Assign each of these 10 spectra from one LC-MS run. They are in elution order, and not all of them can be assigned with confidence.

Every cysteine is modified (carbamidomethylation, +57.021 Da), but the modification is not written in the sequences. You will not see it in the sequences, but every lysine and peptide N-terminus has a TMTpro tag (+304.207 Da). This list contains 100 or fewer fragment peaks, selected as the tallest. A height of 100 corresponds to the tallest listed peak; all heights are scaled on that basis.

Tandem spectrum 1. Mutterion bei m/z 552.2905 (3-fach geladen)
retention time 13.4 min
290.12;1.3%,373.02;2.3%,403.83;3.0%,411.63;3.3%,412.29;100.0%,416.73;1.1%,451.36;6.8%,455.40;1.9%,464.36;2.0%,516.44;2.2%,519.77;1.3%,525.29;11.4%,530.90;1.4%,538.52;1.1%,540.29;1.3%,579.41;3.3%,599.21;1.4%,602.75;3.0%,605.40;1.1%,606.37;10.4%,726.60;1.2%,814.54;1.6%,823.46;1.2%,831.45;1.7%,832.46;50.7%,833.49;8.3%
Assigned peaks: {"y4++": 412.29, "y1": 451.36, "y6-H2O++": 516.44, "y6++": 525.29, "y2": 579.41, "b8++": 602.75, "b3": 606.37, "y4": 823.46, "b5": 832.46, "b5 isotope": 833.49}
Best hit: DGEPEPM[+15.9949]QK (confidence 99%)
Modified residues: oxidation on M7; Error: -2.0 ppm

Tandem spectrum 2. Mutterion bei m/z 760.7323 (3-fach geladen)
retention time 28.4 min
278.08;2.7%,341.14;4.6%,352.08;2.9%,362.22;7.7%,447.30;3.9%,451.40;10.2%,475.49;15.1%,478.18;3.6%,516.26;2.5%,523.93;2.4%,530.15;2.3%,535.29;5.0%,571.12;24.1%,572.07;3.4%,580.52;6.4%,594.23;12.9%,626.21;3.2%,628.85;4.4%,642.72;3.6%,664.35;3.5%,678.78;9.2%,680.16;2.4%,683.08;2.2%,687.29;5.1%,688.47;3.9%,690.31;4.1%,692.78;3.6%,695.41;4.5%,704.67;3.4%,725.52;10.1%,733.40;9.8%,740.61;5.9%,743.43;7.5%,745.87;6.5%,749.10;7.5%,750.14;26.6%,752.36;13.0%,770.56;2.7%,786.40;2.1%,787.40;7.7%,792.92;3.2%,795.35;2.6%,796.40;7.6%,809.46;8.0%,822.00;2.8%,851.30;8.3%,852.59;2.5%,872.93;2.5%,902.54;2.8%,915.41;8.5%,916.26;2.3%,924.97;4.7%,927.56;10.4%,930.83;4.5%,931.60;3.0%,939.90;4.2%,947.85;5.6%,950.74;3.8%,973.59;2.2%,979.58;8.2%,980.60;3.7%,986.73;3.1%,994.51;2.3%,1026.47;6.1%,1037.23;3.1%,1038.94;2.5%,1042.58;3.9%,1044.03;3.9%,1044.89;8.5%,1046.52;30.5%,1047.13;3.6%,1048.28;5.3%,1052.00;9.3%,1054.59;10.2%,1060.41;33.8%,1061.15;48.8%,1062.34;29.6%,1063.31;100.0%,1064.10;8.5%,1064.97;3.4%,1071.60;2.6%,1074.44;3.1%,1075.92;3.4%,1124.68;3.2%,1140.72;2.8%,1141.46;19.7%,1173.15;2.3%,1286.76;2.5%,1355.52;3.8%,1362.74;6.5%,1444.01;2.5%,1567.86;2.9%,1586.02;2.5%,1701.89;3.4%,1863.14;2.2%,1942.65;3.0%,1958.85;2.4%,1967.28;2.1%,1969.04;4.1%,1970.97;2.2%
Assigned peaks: {"y1": 451.40, "b2": 535.29, "b7++ or y4++": 571.12, "y2": 580.52, "b3": 664.35, "y6++": 678.78, "y3-H2O": 690.31, "y7++": 743.43, "b4": 795.35, "b9++": 851.30, "b10++": 915.41, "y4": 1140.72}
Best hit: DDEMETDKQEK (confidence 90%)
Modified residues: only the fixed ones; Error: -1.0 ppm

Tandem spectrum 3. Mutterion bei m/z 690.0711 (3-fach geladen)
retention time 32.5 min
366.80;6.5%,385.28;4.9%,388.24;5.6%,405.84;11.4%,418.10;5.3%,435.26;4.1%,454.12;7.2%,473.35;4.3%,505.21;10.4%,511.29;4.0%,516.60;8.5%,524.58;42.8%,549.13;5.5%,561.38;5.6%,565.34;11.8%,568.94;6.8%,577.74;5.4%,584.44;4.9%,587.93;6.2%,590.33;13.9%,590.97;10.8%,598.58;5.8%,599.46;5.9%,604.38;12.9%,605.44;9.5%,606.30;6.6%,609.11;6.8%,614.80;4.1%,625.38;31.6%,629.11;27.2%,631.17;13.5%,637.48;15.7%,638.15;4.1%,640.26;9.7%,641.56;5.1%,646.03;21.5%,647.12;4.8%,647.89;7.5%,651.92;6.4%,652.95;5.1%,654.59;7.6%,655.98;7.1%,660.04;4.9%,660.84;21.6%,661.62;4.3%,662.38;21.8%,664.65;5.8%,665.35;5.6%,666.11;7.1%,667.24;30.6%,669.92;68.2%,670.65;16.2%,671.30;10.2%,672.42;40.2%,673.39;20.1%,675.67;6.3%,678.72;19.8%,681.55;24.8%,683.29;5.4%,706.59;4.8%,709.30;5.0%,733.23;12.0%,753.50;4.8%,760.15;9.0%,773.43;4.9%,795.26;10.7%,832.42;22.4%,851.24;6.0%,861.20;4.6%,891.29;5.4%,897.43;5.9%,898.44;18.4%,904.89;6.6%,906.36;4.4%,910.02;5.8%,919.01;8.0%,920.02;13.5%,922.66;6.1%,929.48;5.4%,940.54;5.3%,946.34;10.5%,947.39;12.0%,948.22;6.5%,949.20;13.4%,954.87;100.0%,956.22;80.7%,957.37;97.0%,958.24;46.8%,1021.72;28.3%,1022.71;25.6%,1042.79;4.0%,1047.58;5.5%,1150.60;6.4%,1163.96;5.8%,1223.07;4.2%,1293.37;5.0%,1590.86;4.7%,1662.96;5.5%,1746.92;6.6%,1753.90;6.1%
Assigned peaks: {"b2": 505.21, "b8++": 511.29, "y7++": 524.58, "b3": 604.38, "y9++": 625.38, "b11-H2O++": 637.48, "y12++": 733.23, "y14++": 832.42, "b13++": 898.44, "b14++": 947.39, "b8": 1021.72, "y7": 1047.58, "y14": 1662.96}
Best hit: TVVAGSSDAAQKAVR (confidence 90%)
Modified residues: only the fixed ones; Error: -0.9 ppm

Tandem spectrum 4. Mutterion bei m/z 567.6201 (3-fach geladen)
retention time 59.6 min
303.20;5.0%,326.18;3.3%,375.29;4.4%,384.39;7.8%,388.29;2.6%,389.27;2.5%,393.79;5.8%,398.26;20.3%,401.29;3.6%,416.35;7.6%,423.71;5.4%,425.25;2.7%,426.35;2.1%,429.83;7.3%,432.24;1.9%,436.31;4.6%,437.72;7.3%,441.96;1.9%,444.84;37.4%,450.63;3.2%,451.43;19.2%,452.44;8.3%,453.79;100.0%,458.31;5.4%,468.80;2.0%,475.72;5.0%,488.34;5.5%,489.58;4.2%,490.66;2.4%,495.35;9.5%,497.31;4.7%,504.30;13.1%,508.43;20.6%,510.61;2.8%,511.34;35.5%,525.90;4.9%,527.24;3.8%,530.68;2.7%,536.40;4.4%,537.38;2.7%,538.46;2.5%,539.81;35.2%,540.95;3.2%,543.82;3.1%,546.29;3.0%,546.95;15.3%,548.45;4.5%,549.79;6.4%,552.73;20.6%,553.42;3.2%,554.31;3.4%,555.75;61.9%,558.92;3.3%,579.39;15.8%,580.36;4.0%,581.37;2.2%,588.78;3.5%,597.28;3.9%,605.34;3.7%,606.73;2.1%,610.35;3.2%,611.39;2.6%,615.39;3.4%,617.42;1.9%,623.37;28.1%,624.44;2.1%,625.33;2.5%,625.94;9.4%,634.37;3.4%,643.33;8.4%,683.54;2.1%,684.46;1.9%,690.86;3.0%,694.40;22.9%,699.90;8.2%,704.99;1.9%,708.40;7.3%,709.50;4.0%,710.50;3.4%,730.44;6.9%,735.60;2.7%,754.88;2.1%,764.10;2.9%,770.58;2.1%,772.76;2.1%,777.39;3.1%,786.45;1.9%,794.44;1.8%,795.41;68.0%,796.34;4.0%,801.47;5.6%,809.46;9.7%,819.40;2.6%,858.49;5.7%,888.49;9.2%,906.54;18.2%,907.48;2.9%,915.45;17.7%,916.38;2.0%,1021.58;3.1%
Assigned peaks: {"y2": 303.20, "y3-H2O or b4++": 398.26, "y3": 416.35, "b1": 436.31, "y7-H2O++": 444.84, "y7++": 453.79, "y8-H2O++": 495.35, "y8++": 504.30, "b7-H2O++": 552.73, "y4": 579.39, "y4 isotope": 580.36, "b8++": 643.33, "b3": 694.40, "b9++": 699.90, "y5": 708.40, "y5 isotope": 709.50, "b4-H2O": 777.39, "b4": 795.41, "b4 isotope": 796.34, "y6": 809.46, "y7-H2O": 888.49, "y7": 906.54, "y7 isotope": 907.48}
Best hit: MEETPTEYLQR (confidence 99%)
Modified residues: only the fixed ones; Error: -1.6 ppm

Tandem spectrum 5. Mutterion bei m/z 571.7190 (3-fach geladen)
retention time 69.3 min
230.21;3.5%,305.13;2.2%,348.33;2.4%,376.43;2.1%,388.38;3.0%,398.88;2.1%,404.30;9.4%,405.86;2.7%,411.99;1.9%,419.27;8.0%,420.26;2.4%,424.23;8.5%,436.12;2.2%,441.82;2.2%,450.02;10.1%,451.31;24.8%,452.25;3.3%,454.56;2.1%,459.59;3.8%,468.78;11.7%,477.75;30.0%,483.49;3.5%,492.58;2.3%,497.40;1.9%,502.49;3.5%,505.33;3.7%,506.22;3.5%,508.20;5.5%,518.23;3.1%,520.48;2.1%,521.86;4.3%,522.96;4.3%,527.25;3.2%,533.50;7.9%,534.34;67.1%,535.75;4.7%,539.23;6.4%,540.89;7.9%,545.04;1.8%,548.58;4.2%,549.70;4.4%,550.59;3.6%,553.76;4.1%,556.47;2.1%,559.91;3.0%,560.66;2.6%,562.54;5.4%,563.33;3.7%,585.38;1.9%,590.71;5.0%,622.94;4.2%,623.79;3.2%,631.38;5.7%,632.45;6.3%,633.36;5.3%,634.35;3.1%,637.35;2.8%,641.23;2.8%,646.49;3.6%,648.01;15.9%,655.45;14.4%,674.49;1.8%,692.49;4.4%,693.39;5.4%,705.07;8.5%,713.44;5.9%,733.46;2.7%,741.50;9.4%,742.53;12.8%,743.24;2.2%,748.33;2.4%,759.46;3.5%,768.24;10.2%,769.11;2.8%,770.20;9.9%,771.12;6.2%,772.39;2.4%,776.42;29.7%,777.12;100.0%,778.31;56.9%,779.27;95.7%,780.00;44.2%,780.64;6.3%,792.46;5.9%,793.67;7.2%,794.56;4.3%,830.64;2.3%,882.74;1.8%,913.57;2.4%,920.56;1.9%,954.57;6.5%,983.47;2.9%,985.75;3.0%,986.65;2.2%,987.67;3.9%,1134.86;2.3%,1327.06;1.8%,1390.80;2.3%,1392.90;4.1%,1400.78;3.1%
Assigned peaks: {"b1": 404.30, "y1": 451.31, "y1 isotope": 452.25, "y3++": 477.75, "a2": 505.33, "y4++": 534.34, "y6++": 655.45, "b4-H2O": 741.50, "b4": 759.46, "b5": 830.64, "y3": 954.57}
Best hit: VELLAKK (confidence 95%)
Modified residues: only the fixed ones; Error: -1.8 ppm

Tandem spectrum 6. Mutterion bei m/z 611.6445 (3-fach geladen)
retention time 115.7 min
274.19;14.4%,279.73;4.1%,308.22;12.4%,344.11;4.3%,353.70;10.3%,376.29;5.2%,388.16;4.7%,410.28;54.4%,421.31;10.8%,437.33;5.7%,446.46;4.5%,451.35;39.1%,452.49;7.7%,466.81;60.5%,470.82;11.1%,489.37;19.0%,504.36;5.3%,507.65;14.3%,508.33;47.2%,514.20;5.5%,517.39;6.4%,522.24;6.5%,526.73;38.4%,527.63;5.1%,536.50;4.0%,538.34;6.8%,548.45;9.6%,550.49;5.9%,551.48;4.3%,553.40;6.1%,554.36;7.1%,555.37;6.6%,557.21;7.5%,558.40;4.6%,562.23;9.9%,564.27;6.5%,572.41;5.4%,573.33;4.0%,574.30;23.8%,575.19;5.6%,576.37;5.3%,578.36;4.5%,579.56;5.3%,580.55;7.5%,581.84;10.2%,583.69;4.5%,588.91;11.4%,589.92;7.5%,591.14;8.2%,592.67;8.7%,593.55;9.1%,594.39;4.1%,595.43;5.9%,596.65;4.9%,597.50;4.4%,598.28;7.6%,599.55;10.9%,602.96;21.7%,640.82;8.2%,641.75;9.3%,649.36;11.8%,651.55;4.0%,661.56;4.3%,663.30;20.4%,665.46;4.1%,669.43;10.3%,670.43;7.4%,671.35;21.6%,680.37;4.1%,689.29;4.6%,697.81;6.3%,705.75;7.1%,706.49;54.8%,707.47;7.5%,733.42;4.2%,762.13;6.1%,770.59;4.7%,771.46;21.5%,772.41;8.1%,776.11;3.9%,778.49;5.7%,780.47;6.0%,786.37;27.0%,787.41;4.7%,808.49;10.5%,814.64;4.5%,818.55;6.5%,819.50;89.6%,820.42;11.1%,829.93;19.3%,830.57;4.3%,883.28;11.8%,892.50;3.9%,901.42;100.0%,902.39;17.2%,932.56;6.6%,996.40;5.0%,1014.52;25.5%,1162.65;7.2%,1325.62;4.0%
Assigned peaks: {"y2": 274.19, "b4++": 353.70, "b1": 376.29, "b5++": 410.28, "y3": 421.31, "y7++": 451.35, "b6++": 466.81, "b2": 489.37, "y8++": 507.65, "y4": 508.33, "y9++": 564.27, "b8++": 581.84, "y10++": 592.67, "b3": 649.36, "b9++": 663.30, "y5": 671.35, "b4": 706.49, "b4 isotope": 707.47, "b11-H2O++": 771.46, "b11++": 780.47, "y6": 786.37, "y6 isotope": 787.41, "b5": 819.50, "b5 isotope": 820.42, "b12++": 829.93, "y7": 901.42, "y7 isotope": 902.39, "b6": 932.56, "y8": 1014.52, "b8": 1162.65, "b9": 1325.62}
Best hit: AICGLIDDYSM[+15.9949]VR (confidence 99%)
Modified residues: oxidation on M11; Error: -0.9 ppm

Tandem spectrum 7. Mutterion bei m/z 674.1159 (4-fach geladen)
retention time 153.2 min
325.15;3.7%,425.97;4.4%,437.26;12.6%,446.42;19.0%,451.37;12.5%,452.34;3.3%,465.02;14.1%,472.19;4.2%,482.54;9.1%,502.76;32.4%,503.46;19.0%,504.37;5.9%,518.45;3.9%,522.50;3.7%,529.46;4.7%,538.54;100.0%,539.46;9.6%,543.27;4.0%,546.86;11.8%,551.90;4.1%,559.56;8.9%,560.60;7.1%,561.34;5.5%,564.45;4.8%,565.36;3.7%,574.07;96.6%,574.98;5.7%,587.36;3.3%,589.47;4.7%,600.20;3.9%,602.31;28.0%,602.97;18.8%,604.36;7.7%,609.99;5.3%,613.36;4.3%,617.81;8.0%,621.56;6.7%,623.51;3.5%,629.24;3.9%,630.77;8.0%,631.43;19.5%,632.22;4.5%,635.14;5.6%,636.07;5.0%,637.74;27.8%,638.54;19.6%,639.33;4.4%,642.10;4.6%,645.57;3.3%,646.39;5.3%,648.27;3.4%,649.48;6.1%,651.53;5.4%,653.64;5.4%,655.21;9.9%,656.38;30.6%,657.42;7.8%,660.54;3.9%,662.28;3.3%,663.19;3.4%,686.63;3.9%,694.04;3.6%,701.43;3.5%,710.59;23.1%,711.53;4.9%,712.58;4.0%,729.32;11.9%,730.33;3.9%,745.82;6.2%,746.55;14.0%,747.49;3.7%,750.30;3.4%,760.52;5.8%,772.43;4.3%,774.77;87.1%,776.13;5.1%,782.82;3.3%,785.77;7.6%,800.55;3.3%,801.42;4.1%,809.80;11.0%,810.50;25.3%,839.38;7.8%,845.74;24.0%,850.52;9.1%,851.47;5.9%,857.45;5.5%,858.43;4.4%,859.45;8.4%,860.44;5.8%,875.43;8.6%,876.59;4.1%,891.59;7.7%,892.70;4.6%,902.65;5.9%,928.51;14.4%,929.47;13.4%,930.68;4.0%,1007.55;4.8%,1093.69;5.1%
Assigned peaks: {"b6++": 446.42, "b7++": 502.76, "b8++": 538.54, "b9++": 574.07, "b3": 604.36, "y6-NH3": 656.38, "y6-NH3 isotope": 657.42, "y14++": 710.59, "y7": 772.43, "y16++": 774.77, "y17++": 809.80, "y18++": 845.74, "y8": 859.45, "y8 isotope": 860.44, "b6": 891.59, "b6 isotope": 892.70}
Best hit: LSVSSLLAAGAPMSSSASVPNLSSR (confidence 90%)
Modified residues: only the fixed ones; Error: -1.7 ppm

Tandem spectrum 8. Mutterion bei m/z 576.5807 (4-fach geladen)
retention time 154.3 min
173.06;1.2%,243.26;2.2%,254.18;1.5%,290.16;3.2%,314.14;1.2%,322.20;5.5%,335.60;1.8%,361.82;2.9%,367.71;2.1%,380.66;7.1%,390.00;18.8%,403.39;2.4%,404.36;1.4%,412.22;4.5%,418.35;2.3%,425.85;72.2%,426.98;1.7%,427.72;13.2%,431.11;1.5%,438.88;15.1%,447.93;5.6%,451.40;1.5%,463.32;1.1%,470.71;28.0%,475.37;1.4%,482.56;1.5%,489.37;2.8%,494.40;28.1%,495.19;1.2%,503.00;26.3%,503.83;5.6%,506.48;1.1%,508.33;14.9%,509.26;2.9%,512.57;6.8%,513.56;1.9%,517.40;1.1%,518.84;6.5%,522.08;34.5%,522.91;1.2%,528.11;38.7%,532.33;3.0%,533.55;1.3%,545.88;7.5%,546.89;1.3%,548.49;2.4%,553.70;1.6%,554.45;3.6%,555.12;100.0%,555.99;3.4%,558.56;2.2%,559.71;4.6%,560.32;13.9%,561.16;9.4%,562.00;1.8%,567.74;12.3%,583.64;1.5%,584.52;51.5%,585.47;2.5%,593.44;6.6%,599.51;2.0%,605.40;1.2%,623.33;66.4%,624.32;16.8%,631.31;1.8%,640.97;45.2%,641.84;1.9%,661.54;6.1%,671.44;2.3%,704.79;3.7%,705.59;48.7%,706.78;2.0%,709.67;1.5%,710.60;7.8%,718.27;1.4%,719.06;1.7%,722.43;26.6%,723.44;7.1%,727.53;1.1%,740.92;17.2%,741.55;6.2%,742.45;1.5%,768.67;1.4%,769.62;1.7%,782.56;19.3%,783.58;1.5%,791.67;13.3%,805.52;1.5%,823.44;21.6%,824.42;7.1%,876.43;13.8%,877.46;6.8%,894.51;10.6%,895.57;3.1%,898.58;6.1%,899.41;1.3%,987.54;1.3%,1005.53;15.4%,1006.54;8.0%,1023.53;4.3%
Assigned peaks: {"y2": 322.20, "b1": 418.35, "b2++": 425.85, "y7-H2O++": 438.88, "y7++": 447.93, "b4++": 503.00, "y3": 508.33, "y3 isotope": 509.26, "y8++": 512.57, "b5++": 584.52, "y4": 623.33, "y4 isotope": 624.32, "b6++": 640.97, "b7++": 705.59, "y5": 722.43, "y5 isotope": 723.44, "b8++": 740.92, "b9-H2O++": 782.56, "b9++": 791.67, "y6": 823.44, "y6 isotope": 824.42, "y7-H2O": 876.43, "y7-H2O isotope": 877.46, "y7": 894.51, "y7 isotope": 895.57, "b11++": 898.58, "y8-H2O": 1005.53, "y8": 1023.53}
Best hit: LKPGYLEATVDWFR (confidence 99%)
Modified residues: only the fixed ones; Error: -1.5 ppm

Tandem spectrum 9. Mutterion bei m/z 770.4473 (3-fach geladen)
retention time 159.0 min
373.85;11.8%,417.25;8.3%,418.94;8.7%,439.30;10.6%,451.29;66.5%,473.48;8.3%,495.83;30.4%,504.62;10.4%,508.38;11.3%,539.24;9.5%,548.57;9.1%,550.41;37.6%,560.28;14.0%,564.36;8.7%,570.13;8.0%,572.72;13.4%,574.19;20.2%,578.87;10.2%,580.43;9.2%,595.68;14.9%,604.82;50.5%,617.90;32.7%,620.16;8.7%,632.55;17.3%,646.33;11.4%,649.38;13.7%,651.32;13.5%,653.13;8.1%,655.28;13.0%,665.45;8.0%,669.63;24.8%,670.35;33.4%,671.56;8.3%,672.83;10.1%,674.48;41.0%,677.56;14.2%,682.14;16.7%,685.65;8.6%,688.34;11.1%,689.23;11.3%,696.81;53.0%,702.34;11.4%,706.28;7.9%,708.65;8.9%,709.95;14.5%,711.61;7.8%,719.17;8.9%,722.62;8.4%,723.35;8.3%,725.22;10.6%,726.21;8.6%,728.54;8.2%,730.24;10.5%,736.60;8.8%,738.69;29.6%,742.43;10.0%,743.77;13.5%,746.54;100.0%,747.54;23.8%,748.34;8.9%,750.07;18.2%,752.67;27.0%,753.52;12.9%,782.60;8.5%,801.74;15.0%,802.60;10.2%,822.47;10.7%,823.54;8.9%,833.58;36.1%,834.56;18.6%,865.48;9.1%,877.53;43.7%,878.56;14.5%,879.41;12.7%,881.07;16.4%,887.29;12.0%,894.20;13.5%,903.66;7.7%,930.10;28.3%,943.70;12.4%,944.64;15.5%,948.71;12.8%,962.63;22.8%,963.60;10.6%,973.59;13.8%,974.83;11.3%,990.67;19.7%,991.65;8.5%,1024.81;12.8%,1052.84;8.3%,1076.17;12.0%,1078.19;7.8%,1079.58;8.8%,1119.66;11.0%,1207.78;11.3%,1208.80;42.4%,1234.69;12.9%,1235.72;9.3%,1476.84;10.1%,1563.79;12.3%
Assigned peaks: {"y1": 451.29, "b6++": 495.83, "y2": 550.41, "b7++": 560.28, "b8++": 617.90, "y3": 649.38, "b3": 651.32, "b9-H2O++": 665.45, "b9++": 674.48, "y4-H2O": 728.54, "y4": 746.54, "y4 isotope": 747.54, "b11++": 782.60, "y5": 833.58, "y5 isotope": 834.56, "b5": 877.53, "b5 isotope": 878.56, "b14++": 930.10, "y6-H2O": 944.64, "y6": 962.63, "y6 isotope": 963.60, "b6": 990.67, "b6 isotope": 991.65, "b7": 1119.66, "b8": 1234.69, "b8 isotope": 1235.72, "b10": 1476.84, "b11": 1563.79}
Best hit: CSVLLLEDIESPVVK (confidence 99%)
Modified residues: only the fixed ones; Error: -0.4 ppm

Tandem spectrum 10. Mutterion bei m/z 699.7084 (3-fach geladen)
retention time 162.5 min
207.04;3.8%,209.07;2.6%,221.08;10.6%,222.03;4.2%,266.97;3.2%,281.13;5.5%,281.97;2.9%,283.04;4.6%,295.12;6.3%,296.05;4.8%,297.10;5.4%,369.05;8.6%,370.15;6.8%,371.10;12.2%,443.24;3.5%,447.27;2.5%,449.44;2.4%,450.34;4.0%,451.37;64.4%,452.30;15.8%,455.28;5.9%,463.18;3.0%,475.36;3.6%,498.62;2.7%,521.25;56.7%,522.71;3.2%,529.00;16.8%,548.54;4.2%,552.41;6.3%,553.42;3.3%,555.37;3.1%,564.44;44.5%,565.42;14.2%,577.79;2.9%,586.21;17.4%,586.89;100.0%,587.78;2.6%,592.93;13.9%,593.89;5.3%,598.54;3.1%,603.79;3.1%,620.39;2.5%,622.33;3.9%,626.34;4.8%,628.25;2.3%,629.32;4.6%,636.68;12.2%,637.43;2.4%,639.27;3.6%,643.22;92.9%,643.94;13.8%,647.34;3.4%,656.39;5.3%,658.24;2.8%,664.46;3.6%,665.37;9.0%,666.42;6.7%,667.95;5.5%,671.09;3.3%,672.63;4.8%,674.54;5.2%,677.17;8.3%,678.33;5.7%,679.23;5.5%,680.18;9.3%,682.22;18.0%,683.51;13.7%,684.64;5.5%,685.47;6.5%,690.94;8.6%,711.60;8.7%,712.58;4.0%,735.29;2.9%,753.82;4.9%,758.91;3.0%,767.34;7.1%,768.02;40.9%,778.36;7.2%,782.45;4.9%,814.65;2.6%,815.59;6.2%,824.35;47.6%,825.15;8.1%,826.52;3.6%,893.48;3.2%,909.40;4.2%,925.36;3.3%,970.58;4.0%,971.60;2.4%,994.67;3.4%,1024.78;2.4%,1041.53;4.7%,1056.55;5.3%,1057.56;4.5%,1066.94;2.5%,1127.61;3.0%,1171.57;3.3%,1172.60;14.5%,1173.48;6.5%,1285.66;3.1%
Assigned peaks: {"y1": 451.37, "y1 isotope": 452.30, "b2": 463.18, "y7++": 521.25, "b7++": 529.00, "y2": 564.44, "y2 isotope": 565.42, "y8-H2O++ or y8-NH3++": 586.21, "b9++": 592.93, "b10++": 636.68, "y3": 711.60, "y3 isotope": 712.58, "b5": 778.36, "b13++": 824.35, "y4": 826.52, "b6": 909.40, "y6": 970.58, "y6 isotope": 971.60, "y7": 1041.53, "b7": 1056.55, "b7 isotope": 1057.56, "b8": 1127.61}
Best hit: ASMIAMM[+15.9949]AGSDFIK (confidence 55%); alternatively ASMIAM[+15.9949]MAGSDFIK (confidence 30%); alternatively ASM[+15.9949]IAMMAGSDFIK (confidence 10%)

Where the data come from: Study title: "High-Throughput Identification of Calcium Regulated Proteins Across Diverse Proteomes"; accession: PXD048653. The biological source of the sample is Homo sapiens. Proteome integral solubility alteration (PISA) thermal stability assays were used to find proteins whose thermostability changes with calcium, across human cell lysate, yeast lysate and mouse mitochondria. In these runs, HEK293T lysates treated with EGTA, calcium, magnesium or calcium plus magnesium were heated over a 42-62 °C gradient, and the soluble fractions were TMTpro-multiplexed and fractionated. Experimental condition: strain: HEK293T; material: cell lysate, soluble fraction after heating; treatment: thermal gradient 42-62 °C (PISA); fraction: 3. Proteins were digested with trypsin. Peptides were fragmented with CID and the spectra were recorded on Orbitrap Eclipse. Fragment masses are of low resolution, good to about 0.5 m/z.